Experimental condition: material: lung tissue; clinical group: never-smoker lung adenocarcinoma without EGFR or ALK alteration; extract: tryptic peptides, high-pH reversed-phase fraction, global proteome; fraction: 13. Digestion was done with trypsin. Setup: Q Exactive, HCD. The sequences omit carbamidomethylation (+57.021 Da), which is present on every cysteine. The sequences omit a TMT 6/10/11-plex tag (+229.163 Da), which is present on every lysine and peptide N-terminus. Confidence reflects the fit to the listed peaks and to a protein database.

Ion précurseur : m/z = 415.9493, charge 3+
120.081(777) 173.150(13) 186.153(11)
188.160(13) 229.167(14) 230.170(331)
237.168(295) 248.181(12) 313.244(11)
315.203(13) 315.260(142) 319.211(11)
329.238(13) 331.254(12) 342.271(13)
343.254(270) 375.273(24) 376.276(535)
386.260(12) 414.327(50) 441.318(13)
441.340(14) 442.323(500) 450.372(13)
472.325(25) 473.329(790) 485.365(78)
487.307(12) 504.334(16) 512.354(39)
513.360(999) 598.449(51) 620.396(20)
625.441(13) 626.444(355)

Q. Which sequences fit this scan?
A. IVALFPK
Certainty: firm

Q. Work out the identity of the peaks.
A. 120.081 imm(F), 230.170 whole tag, 237.168 y2^2+, 315.260 a1, 343.254 b1, 376.276 y1, 414.327 a2, 442.323 b2, 473.329 y2, 485.365 a3, 513.360 b3, 598.449 a4, 620.396 y3, 626.444 b4

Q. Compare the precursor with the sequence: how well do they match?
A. Using the theoretical m/z of 415.9494, one obtains an error of -0.1 ppm.

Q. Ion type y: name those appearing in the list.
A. y1, y2 and y3.

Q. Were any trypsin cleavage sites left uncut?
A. None present.